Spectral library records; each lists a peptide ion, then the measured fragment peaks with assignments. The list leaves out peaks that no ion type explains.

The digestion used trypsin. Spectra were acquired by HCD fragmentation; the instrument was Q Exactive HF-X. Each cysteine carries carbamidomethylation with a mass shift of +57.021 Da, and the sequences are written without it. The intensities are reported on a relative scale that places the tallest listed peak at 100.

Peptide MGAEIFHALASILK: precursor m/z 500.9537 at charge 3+
101.073 [5] <internal GA-CO>; 104.055 [100] <immonium M>;
110.073 [15] <immonium H>; 129.068 [10] <internal GA>;
129.104 [19] <y1-H2O>; 130.088 [16] <y1-NH3>;
147.115 [28] <y1>; 161.077 [9] <a2>;
189.072 [21] <b2>; 258.112 [28] <internal GAE>;
260.110 [5] <b3>; 260.200 [17] <y2>;
371.195 [8] <internal GAEI>; 426.774 [15] <y8²⁺>;
556.846 [7] <y10²⁺>; 621.377 [6] <y11²⁺>;
644.440 [12] <y6>; 656.888 [11] <y12²⁺>;
685.407 [68] <y13²⁺>; 715.479 [25] <y7>;
852.541 [19] <y8>; 999.621 [23] <y9>
Estimated confidence: 0.99

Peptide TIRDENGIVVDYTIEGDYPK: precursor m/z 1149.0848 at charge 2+
129.104 [12] <y1-H2O>; 130.088 [3] <y1-NH3>;
136.078 [10] <immonium Y>; 147.115 [12] <y1>;
187.146 [3] <a2>; 226.158 [17] <y2-H2O>;
244.169 [100] <y2>; 371.248 [4] <b3>;
407.235 [56] <y3>; 486.277 [8] <b4>;
522.269 [6] <y4>; 579.286 [29] <y5>;
615.317 [8] <b5>; 708.329 [16] <y6>;
729.373 [4] <b6>; 729.881 [5] <b13-H2O²⁺>;
821.423 [6] <y7>; 899.472 [12] <b8>;
922.467 [9] <y8>; 998.544 [19] <b9>;
1085.530 [27] <y9>; 1097.615 [20] <b10>;
1140.091 [10] <parent-H2O²⁺>; 1140.587 [23] <parent-NH3²⁺>;
1200.553 [13] <y10>; 1212.640 [35] <b11>;
1299.625 [9] <y11>; 1375.716 [7] <b12>;
1476.763 [4] <b13>; 1589.850 [7] <b14>;
1718.891 [8] <b15>; 1719.894 [10] <b15 iso1>;
1890.954 [18] <b17>; 2054.009 [7] <b18>;
2055.004 [11] <b18 iso1>
Estimated confidence: 0.99

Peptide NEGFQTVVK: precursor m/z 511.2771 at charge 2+
101.073 [4] <immonium Q>; 102.057 [11] <immonium E>;
120.083 [100] <immonium F>; 129.104 [35] <y1-H2O>;
130.088 [15] <y1-NH3>; 147.115 [28] <y1>;
216.101 [27] <a2>; 226.085 [13] <b2-H2O>;
244.096 [15] <b2>; 246.185 [11] <y2>;
345.255 [4] <y3>; 377.188 [5] <internal FQT>;
446.304 [11] <y4>; 557.339 [6] <y5-NH3>;
574.365 [9] <y5>; 721.438 [6] <y6>;
778.457 [31] <y7>
Estimated confidence: 0.99